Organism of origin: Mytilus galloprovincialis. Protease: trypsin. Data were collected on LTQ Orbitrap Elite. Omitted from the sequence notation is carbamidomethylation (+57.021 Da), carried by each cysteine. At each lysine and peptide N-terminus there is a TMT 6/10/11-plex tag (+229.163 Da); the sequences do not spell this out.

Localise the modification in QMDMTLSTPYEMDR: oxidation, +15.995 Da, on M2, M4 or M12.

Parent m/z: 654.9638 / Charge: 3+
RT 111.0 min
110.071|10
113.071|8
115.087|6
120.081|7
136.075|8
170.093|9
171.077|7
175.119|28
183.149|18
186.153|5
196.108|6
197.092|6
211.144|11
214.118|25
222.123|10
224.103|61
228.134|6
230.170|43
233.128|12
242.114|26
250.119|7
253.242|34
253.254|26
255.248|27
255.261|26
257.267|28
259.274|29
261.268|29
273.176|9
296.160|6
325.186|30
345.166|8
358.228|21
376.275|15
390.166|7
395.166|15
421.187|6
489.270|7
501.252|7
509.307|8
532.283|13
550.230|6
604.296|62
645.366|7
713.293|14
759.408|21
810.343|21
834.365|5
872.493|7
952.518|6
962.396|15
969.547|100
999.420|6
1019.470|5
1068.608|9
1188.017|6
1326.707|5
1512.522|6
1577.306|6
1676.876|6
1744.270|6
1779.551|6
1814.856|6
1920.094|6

A modification at M4 accounts for b2 at 489.270 and b3 at 604.296, whereas one at M2 does not. Checked against y3 at 421.187, y5 at 713.293 and y6 at 810.343: M4 fits, no fit for M12. The modification sits at M4, so the peptide is QMDM[Oxidation]TLSTPYEMDR.

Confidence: confident, 99%
Peak labels:
Y immonium: 136.08
y1: 175.12
tag ion: 230.17
b1: 358.23
y3: 421.19
b2: 489.27
y4: 550.23
b3: 604.30
y5: 713.29
y6: 810.34
b5-H2O: 834.37